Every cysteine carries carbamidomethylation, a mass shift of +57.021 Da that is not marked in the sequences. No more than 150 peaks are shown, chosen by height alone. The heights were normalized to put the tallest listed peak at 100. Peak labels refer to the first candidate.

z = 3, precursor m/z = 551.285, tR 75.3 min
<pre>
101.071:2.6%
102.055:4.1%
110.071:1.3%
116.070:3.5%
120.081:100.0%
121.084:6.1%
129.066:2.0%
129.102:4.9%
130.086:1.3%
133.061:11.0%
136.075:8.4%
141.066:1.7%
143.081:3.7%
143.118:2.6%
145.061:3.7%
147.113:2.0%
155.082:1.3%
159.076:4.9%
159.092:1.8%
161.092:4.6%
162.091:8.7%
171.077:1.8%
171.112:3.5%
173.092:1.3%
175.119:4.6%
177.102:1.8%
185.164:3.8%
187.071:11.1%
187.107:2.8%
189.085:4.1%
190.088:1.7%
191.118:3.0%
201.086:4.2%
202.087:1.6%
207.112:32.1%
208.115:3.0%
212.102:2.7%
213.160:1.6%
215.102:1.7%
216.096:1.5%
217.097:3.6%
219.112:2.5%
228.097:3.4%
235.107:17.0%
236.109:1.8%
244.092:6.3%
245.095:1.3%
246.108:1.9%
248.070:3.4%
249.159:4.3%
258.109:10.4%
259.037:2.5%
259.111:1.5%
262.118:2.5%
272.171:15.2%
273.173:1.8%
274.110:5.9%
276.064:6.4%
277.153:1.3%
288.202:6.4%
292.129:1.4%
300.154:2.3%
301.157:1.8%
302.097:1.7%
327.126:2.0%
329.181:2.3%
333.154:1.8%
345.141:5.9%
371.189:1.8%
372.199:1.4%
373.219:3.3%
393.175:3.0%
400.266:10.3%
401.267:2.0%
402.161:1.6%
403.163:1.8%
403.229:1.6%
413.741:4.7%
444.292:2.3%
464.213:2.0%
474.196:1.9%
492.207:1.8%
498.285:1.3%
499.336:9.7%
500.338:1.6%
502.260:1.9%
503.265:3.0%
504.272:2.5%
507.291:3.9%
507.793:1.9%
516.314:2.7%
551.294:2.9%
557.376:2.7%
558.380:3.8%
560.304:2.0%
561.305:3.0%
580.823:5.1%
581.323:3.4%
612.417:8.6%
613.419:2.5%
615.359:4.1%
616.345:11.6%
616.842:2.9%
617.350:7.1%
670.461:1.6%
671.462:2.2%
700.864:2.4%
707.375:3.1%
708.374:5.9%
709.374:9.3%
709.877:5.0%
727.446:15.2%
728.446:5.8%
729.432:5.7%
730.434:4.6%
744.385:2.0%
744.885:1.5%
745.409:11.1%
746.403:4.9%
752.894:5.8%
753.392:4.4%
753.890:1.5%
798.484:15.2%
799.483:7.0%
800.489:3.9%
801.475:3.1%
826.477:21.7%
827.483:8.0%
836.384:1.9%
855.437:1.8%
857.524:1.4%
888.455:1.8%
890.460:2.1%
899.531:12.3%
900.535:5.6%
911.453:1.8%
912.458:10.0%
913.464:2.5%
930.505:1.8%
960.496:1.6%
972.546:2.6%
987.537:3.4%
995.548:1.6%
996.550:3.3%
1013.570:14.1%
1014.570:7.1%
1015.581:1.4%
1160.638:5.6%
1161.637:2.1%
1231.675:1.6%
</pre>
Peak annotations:
  175.119 y1 +R
  272.171 y2 +P
  400.266 y3 +K
  499.336 y4 +V
  612.417 y5 +I
  727.446 y6 +D
  798.484 y7 +A
  899.531 y8 +T
  1013.570 y9 +N
  507.291 y9++
  1160.638 y10 +F
  580.823 y10++
  1231.675 y11 +A
  616.345 y11++
  709.374 y13++ +GE
  752.894 y14++ +S
  502.260 y14+++
  235.107 b2 +FS
  292.129 b3 +G
  492.207 b5 +EA
  996.550 y9-NH3
  498.285 y9-H2O++
  700.864 y13-NH3++
  744.385 y14-NH3++
  217.097 b2-H2O
  403.163 b4-H2O
  474.196 b5-H2O
  207.112 a2
  464.213 a5
  145.061 SG internal
  155.082 TA-H2O internal
  159.076 GE-CO internal
  173.092 TA internal
  185.164 IV-CO internal
  187.071 GE internal
  191.118 AF-CO internal
  201.086 EA internal
  213.160 IV internal
  216.096 NT internal
  219.112 AF internal
  258.109 GEA internal
  262.118 FN internal
  300.154 ADI internal
  333.154 AFN internal
  345.141 SGEA internal
  402.161 NTAD internal
  102.055 E immonium
  120.081 F immonium
  121.084 F immonium isotope
  208.115 a2 isotope
  236.109 b2 isotope
  259.111 GEA internal isotope
  273.173 y2 isotope
  401.267 y3 isotope
  500.338 y4 isotope
  507.793 y9++ isotope
  581.323 y10++ isotope
  613.419 y5 isotope
  616.842 y11++ isotope
  709.877 y13++ isotope
  728.446 y6 isotope
  744.885 y14-NH3++ isotope
  753.392 y14++ isotope
  753.890 y14++ 2nd isotope
  799.483 y7 isotope
  800.489 y7 2nd isotope
  900.535 y8 isotope
  1014.570 y9 isotope
  1015.581 y9 2nd isotope
  1161.637 y10 isotope
Peptide call: FSGEAFNTADIVKPR (very strong)
Modifications: none; Formula: C74H114N20O23; Bonds covered: 14 of 14; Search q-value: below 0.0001; Observed mass: 1650.833 Da; Order not shown by the fragments: none
Apparently also in the isolation window: STGFFGDIQK (2+), giving y1 147.113, b2 189.085, b3 246.108, b4 393.175, y5 560.304, y6 707.375

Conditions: The protease used was trypsin. Fragmentation was carried out by HCD, with Orbitrap Exploris 480 as the instrument.